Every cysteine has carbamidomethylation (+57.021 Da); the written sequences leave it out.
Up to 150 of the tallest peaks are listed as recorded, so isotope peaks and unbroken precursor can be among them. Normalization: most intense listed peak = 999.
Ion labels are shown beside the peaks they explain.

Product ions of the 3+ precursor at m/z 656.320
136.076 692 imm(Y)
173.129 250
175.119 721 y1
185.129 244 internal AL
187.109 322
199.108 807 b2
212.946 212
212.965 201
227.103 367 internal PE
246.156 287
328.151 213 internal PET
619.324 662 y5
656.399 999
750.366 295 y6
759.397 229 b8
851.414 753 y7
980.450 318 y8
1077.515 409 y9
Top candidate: TPYGIGLGMPETMEMALR (probable, 90%)
Elemental formula: C85H139N21O26S3; Calculated monoisotopic mass: 1965.9362 Da; Explained intensity: 72%; Backbone bonds with an ion: 8 of 17; Observed mass: 1965.938 Da; Order not fixed by the main ion series: T1-P2, Y3-G8, E14-L17

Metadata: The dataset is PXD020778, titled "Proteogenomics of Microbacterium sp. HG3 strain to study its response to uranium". The sample originates from Microbacterium sp. Recorded for this sample: strain: HG3. The enzyme used for digestion was trypsin. Instrument | Q Exactive HF.